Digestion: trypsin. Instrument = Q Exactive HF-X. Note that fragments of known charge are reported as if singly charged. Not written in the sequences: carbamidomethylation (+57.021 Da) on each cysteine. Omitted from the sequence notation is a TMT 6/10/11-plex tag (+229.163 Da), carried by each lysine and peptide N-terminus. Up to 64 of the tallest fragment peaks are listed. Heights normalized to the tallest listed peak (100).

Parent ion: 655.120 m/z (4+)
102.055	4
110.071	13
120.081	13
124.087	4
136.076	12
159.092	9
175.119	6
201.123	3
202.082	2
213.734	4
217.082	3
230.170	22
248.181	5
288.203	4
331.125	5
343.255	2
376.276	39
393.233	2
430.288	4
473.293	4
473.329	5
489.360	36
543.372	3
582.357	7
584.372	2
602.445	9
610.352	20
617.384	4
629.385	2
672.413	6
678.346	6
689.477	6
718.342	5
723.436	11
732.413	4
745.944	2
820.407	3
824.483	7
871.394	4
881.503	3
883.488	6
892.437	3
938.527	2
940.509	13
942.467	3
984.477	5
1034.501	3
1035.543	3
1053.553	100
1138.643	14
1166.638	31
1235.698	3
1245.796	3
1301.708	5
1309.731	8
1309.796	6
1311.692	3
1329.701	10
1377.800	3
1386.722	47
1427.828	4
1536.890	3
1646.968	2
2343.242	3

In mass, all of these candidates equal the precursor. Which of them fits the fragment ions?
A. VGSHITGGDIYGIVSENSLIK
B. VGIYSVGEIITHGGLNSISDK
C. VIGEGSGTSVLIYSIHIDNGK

Best fit: A
The b and y ion matches total 14 for A, 1 for B and 1 for C.

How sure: 0.99
Fragment ions: 376.276 (y1); 489.360 (y2); 602.445 (y3); 689.477 (y4); 473.293 (b3); 610.352 (b4); 723.436 (b5); 824.483 (b6); 881.503 (b7); 938.527 (b8); 1053.553 (b9); 1166.638 (b10); 1329.701 (b11); 1386.722 (b12); 1035.543 (b9-H2O); 1311.692 (b11-H2O); 582.357 (a4); 1138.643 (a10); 1301.708 (a11); 201.123 (int. SL); 202.082 (int. NS); 217.082 (int. SE); 331.125 (int. SEN); 102.055 (imm E); 110.071 (imm H); 136.076 (imm Y); 230.170 (cleaved tag)